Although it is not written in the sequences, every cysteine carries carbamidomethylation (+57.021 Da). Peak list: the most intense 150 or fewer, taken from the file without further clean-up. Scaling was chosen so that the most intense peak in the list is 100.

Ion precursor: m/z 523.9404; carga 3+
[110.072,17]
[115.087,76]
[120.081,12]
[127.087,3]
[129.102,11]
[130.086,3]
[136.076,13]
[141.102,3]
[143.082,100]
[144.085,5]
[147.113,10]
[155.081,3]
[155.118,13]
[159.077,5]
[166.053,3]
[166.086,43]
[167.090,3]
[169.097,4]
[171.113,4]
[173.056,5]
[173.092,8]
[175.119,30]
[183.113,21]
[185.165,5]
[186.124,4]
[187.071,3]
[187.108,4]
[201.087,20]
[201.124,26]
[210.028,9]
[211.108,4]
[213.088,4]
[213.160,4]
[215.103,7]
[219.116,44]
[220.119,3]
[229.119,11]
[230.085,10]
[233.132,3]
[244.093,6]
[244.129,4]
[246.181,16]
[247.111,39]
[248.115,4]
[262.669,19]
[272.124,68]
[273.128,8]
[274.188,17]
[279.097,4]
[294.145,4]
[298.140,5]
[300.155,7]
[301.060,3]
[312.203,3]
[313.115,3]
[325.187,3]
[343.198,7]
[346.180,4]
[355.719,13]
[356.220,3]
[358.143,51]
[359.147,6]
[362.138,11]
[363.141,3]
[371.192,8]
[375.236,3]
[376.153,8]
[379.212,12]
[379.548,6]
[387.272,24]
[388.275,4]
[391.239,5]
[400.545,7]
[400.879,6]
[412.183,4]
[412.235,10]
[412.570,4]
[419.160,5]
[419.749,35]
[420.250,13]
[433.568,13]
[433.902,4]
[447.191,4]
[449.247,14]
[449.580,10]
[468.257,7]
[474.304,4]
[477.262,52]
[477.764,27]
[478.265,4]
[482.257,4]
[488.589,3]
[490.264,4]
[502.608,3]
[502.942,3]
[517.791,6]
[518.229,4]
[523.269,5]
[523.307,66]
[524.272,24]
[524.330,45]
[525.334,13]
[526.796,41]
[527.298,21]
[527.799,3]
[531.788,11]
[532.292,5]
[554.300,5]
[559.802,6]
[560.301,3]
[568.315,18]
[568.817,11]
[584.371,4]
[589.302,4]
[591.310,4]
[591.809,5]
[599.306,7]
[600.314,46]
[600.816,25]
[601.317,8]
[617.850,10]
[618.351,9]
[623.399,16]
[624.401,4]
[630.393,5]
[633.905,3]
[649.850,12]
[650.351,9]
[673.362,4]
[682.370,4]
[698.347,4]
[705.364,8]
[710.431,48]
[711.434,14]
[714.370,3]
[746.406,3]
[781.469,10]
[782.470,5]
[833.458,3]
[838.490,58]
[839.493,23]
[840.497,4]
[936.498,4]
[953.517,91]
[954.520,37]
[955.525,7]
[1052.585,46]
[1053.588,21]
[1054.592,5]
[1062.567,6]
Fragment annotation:
* 175.119 = y1
* 274.188 = y2
* 387.272 = y3
* 262.669 = y4^2+
* 623.399 = y5
* 312.203 = y5^2+
* 710.431 = y6
* 355.719 = y6^2+
* 781.469 = y7
* 391.239 = y7^2+
* 838.490 = y8
* 419.749 = y8^2+
* 953.517 = y9
* 477.262 = y9^2+
* 1052.585 = y10
* 526.796 = y10^2+
* 600.314 = y11^2+
* 649.850 = y12^2+
* 433.568 = y12^3+
* 714.370 = y13^2+
* 143.082 = b2
* 272.124 = b3
* 371.192 = b4
* 518.229 = b5
* 698.347 = b14^2+
* 936.498 = y9-17
* 468.257 = y9-18^2+
* 517.791 = y10-18^2+
* 568.315 = y11-64^2+
* 591.310 = y11-18^2+
* 617.850 = y12-64^2+
* 682.370 = y13-64^2+
* 705.364 = y13-18^2+
* 115.087 = a2
* 244.129 = a3
* 343.198 = a4
* 502.608 = parent-64^3+
* 159.077 = AS internal
* 169.097 = SV-18 internal
* 173.056 = DG internal
* 173.092 = AE-28 internal
* 185.165 = LV-28 internal
* 187.108 = SV internal
* 201.087 = AE internal
* 201.124 = EV-28 internal
* 211.108 = EV-18 internal
* 213.160 = LV internal
* 215.103 = VD internal
* 219.116 = VM(ox)-28 internal
* 229.119 = EV internal
* 244.093 = DGA internal
* 247.111 = VM(ox) internal
* 300.155 = AEV internal
* 346.180 = VM(ox)V internal
* 358.143 = EVM(ox)-18 internal
* 362.138 = M(ox)VD internal
* 376.153 = EVM(ox) internal
* 419.160 = M(ox)VDG internal
* 447.191 = AEVM(ox) internal
* 110.072 = imm(H)
* 144.085 = b2 M+1
* 220.119 = VM(ox)-28 internal M+1
* 248.115 = VM(ox) internal M+1
* 273.128 = b3 M+1
* 356.220 = y6^2+ M+1
* 359.147 = EVM(ox)-18 internal M+1
* 363.141 = M(ox)VD internal M+1
* 388.275 = y3 M+1
* 420.250 = y8^2+ M+1
* 433.902 = y12^3+ M+1
* 477.764 = y9^2+ M+1
* 478.265 = y9^2+ M+2
* 502.942 = parent-64^3+ M+1
* 527.298 = y10^2+ M+1
* 527.799 = y10^2+ M+2
* 568.817 = y11-64^2+ M+1
* 591.809 = y11-18^2+ M+1
* 600.816 = y11^2+ M+1
* 601.317 = y11^2+ M+2
* 618.351 = y12-64^2+ M+1
* 624.401 = y5 M+1
* 650.351 = y12^2+ M+1
* 711.434 = y6 M+1
* 782.470 = y7 M+1
* 839.493 = y8 M+1
* 840.497 = y8 M+2
* 954.520 = y9 M+1
* 955.525 = y9 M+2
* 1053.588 = y10 M+1
* 1054.592 = y10 M+2
Top candidate: AAEVM(ox)VDGASVHLVR (confidence 99%)
Modified residues: oxidation on M5
Calculated mass: 1568.7981 Da
Error: +0.8 ppm
Intensity explained: 74%
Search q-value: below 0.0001
Source protein: Diaminopimelate decarboxylase (lysA2, Q0K660)
Protein's organism: Cupriavidus necator
Observed mass: 1568.799 Da

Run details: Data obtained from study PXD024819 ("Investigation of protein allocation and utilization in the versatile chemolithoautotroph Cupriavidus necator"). The sample comes from Cupriavidus necator H16. Conditions of this sample: strain: H16 (DSM 428); genome: GCA_000009285.2; material: whole cells; setting: chemostat steady state; medium: minimal medium, ammonium limitation (fructose carbon source); dilution rate: 0.25 per hour. Protease for the digest: trypsin. These are HCD spectra acquired on Q Exactive HF.